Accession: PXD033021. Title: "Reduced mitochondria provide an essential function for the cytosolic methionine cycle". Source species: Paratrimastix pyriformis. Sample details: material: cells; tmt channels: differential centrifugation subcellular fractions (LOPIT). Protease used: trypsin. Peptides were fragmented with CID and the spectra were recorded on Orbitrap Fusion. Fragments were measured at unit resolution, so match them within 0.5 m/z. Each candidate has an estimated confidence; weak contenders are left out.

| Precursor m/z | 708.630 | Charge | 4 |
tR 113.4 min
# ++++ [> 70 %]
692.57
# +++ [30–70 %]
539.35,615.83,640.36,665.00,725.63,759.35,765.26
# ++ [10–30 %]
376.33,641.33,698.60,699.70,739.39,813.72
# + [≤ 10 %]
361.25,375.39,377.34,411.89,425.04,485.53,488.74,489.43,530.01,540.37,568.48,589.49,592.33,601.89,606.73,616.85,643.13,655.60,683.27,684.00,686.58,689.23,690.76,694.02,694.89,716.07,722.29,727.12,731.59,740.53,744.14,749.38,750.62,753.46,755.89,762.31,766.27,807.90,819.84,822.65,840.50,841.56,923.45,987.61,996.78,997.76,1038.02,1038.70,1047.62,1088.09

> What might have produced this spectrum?
#1 [TMT6plex]-VWPHVQPEFHTDAAFTVTYK[TMT6plex] - 99%

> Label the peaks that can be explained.
376.33 is y1, 539.35 is y2, 640.36 is y3, 739.39 is y4, 840.50 is y5, 987.61 is y6, 749.38 is b4, 375.39 is b4 2+, 488.74 is b6 2+, 601.89 is b8 2+, 592.33 is b13 3+, 923.45 is b14 2+, 615.83 is b14 3+, 665.00 is b15 3+, 698.60 is b16 3+, 731.59 is b17 3+, 765.26 is b18 3+, 1038.02 is b16-H2O 2+, 377.34 is y1 M+1, 540.37 is y2 M+1, 641.33 is y3 M+1, 740.53 is y4 M+1, 841.56 is y5 M+1

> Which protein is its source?
Aminoacyl tRNA synthase complex-interacting multifunctional protein 1 (PAPYR_3929, A0ABQ8UN33), residues 424 to 443.

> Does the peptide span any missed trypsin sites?
No site was missed.

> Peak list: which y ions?
y1, y2, y3, y4, y5 and y6.

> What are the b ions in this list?
b4, b6, b8, b13, b14, b15, b16, b17 and b18.